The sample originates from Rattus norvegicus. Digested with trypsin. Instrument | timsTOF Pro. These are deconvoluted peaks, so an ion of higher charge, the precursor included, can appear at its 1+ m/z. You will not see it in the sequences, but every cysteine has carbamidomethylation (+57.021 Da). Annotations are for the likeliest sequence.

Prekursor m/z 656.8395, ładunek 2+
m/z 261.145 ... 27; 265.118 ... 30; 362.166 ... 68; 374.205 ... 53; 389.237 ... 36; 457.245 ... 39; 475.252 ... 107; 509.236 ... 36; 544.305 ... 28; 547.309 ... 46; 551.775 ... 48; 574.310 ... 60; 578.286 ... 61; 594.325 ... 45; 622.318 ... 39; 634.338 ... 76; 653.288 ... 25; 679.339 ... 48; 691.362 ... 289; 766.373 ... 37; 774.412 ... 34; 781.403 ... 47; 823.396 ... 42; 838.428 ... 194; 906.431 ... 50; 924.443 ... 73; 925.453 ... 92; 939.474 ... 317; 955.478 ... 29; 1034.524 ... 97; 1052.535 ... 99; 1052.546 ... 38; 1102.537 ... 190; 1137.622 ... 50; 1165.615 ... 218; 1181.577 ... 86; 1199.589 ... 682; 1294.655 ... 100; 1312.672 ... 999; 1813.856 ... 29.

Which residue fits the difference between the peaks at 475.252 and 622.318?
The residue matching the gap of 147.066 is phenylalanine (F), residue mass 147.068.

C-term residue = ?
Glutamate [E].

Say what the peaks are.
261.145 -> y2 +LE, 389.237 -> y3 +K, 547.309 -> y5 +GT, 634.338 -> y6 +S, 691.362 -> y7 +G, 838.428 -> y8 +F, 939.474 -> y9 +T, 374.205 -> b3 +YPL, 475.252 -> b4 +T, 622.318 -> b5 +F, 679.339 -> b6 +G, 766.373 -> b7 +S, 823.396 -> b8 +G, 924.443 -> b9 +T, 1052.546 -> b10 +K, 1165.615 -> b11 +L, 457.245 -> b4-H2O, 906.431 -> b9-H2O, 1034.524 -> b10-H2O, 574.310 -> b11-H2O^2+, 594.325 -> a5, 1137.622 -> a11, 1312.672 -> prec

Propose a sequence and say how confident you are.
YPLTFGSGTKLE
Assignment confidence: probable
Other candidates: PYLTFGSGTKLE (unlikely)
The order of two neighbouring residues is in doubt.

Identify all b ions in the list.
b3, b4, b5, b6, b7, b8, b9, b10 and b11.